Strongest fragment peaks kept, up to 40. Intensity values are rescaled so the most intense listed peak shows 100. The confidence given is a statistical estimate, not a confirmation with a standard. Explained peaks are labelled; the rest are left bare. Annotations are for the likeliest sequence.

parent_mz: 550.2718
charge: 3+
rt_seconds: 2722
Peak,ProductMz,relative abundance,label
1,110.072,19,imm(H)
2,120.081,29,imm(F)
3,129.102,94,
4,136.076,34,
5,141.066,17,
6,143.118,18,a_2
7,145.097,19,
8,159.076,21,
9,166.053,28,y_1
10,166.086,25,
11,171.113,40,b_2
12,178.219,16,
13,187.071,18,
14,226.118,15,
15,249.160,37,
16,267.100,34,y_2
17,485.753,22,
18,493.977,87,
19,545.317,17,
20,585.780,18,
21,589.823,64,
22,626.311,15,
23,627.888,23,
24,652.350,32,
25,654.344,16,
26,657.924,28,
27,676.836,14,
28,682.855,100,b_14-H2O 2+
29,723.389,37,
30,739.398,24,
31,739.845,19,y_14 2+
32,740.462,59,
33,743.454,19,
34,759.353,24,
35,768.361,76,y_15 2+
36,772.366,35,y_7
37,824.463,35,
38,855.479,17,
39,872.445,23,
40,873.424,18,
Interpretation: LGAGFSDKTPAHTVTM(ox) (90%)
Modified residues: oxidation on M16 | Theoretical neutral mass: 1647.7927 Da | Matched intensity: 31% | Backbone bonds with an ion: 5 of 15 | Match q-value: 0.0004 | Source protein: Trifunctional enzyme subunit beta, mitochondrial (HADHB, P55084) | Organism: Homo sapiens

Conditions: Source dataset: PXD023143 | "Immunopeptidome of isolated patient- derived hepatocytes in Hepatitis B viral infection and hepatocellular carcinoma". The biological source of the sample is Homo sapiens. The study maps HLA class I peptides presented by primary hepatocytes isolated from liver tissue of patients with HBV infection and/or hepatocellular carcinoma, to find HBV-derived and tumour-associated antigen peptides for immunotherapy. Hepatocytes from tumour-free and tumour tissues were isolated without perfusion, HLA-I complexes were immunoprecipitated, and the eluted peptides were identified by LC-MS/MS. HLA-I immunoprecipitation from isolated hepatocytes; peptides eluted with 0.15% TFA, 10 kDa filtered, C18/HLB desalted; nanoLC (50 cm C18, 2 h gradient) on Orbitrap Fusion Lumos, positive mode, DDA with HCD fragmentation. Sample conditions: extract: HLA-I bound peptides (immunoprecipitation). Proteolytic digestion was not part of the sample preparation. Fragmentation by HCD; spectra measured on Orbitrap Fusion Lumos.